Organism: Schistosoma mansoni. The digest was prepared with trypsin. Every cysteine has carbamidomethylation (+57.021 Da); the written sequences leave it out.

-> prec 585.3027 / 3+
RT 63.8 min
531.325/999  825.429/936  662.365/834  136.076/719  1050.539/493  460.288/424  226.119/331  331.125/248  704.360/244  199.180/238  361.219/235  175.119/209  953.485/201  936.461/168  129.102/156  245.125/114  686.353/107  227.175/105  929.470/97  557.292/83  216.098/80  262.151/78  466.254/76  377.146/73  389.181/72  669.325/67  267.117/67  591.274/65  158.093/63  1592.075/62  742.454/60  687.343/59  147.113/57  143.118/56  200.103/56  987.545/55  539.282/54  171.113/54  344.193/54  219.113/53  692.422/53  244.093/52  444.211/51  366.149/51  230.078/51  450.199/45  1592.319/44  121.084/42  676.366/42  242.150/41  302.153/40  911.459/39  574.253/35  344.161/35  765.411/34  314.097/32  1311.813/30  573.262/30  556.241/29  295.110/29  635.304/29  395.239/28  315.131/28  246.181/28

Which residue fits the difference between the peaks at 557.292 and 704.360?
Between the peaks lies a gap of 147.068, matching phenylalanine (F), for which the residue mass is 147.068.

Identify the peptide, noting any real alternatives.
ILTNDFPQYMAVVSR
Conf.: 0.99

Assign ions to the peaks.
[(531.325, "y5"), (825.429, "y7"), (662.365, "y6"), (136.076, "immonium Y"), (1050.539, "y9"), (460.288, "y4"), (226.119, "int(PQ)"), (331.125, "int(TND)"), (704.360, "b6"), (199.180, "a2"), (361.219, "y3"), (175.119, "y1"), (953.485, "y8"), (936.461, "y8-17"), (245.125, "y2-17"), (686.353, "b6-18"), (227.175, "b2"), (929.470, "b8"), (557.292, "b5"), (216.098, "int(TN)"), (262.151, "y2"), (377.146, "int(NDF)"), (389.181, "int(PQY)"), (267.117, "int(YM-28)"), (158.093, "y1-17"), (143.118, "int(AV-28)"), (539.282, "b5-18"), (171.113, "int(AV)"), (344.193, "y3-17"), (444.211, "int(LTND)"), (366.149, "int(YMA)"), (230.078, "int(ND)"), (676.366, "a6"), (302.153, "int(MAV)"), (911.459, "b8-18"), (295.110, "int(YM)")]

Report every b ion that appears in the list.
b2, b5, b6 and b8.

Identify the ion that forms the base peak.
The peak at m/z 531.325 comes from y5, that is, the last 5 residues (AVVSR), charge 1+.

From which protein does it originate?
Putative ankyrin 2,3/unc44 (A0A3Q0KP19), residues 1189 to 1203 (not unique: other genes encoding it, 1).